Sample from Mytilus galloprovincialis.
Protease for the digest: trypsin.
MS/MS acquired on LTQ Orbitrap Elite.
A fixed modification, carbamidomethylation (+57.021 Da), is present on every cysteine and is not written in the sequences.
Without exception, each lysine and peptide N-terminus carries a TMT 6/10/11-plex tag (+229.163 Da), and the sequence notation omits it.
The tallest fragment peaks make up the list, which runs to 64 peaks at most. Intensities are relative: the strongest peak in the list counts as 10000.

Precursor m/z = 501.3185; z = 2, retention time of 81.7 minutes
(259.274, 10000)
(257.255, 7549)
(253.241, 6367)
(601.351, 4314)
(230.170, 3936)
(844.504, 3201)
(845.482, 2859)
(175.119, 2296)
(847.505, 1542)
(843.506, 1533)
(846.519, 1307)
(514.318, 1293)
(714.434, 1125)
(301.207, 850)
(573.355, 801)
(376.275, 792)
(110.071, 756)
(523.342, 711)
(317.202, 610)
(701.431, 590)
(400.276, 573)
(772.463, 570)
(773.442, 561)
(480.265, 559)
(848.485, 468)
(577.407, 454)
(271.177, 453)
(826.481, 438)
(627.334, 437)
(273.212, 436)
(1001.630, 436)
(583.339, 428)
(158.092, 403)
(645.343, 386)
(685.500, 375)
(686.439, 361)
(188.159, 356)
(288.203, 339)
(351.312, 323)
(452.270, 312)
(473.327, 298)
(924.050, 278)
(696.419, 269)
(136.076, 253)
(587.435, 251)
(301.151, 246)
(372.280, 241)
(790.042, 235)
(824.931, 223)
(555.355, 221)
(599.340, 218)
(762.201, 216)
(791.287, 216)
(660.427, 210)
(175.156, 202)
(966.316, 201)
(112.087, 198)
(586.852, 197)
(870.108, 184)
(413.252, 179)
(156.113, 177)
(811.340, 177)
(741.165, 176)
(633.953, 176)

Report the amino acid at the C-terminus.
Arginine, symbol R.

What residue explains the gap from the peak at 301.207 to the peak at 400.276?
The peaks are 99.069 apart, matching valine (V) with residue mass 99.068.

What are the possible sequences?
AVNSILR
Confidence: probable, 95%
Close rivals: none close

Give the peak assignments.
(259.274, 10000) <?>
(257.255, 7549) <?>
(253.241, 6367) <?>
(601.351, 4314) <b4>
(230.170, 3936) <tag ion>
(844.504, 3201) <?>
(845.482, 2859) <?>
(175.119, 2296) <y1>
(847.505, 1542) <?>
(843.506, 1533) <?>
(846.519, 1307) <?>
(514.318, 1293) <b3>
(714.434, 1125) <b5>
(301.207, 850) <b1>
(573.355, 801) <a4>
(376.275, 792) <?>
(110.071, 756) <?>
(523.342, 711) <?>
(317.202, 610) <?>
(701.431, 590) <y6>
(400.276, 573) <b2>
(772.463, 570) <?>
(773.442, 561) <?>
(480.265, 559) <?>
(848.485, 468) <?>
(577.407, 454) <?>
(271.177, 453) <y2-NH3>
(826.481, 438) <?>
(627.334, 437) <?>
(273.212, 436) <a1>
(1001.630, 436) <parent>
(583.339, 428) <b4-H2O>
(158.092, 403) <y1-NH3>
(645.343, 386) <?>
(685.500, 375) <?>
(686.439, 361) <a5>
(188.159, 356) <?>
(288.203, 339) <y2>
(351.312, 323) <?>
(452.270, 312) <?>
(473.327, 298) <?>
(924.050, 278) <?>
(696.419, 269) <b5-H2O>
(136.076, 253) <?>
(587.435, 251) <?>
(301.151, 246) <VNS internal>
(372.280, 241) <a2>
(790.042, 235) <?>
(824.931, 223) <?>
(555.355, 221) <?>
(599.340, 218) <?>
(762.201, 216) <?>
(791.287, 216) <?>
(660.427, 210) <?>
(175.156, 202) <?>
(966.316, 201) <?>
(112.087, 198) <Imm-R-NH3>
(586.852, 197) <?>
(870.108, 184) <?>
(413.252, 179) <?>
(156.113, 177) <?>
(811.340, 177) <?>
(741.165, 176) <?>
(633.953, 176) <?>

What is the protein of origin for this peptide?
Eukaryotic translation initiation factor 2 subunit 1 (MGAL_10B055447, A0A8B6DKW8), residues 106 to 112 (not unique: other genes encoding it, 1).

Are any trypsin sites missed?
No.

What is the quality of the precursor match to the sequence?
Error in ppm: -0.8 (calculated m/z 501.3189).

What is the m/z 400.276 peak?
That peak, m/z 400.276, is b2: the first 2 residues (AV), charge 1+.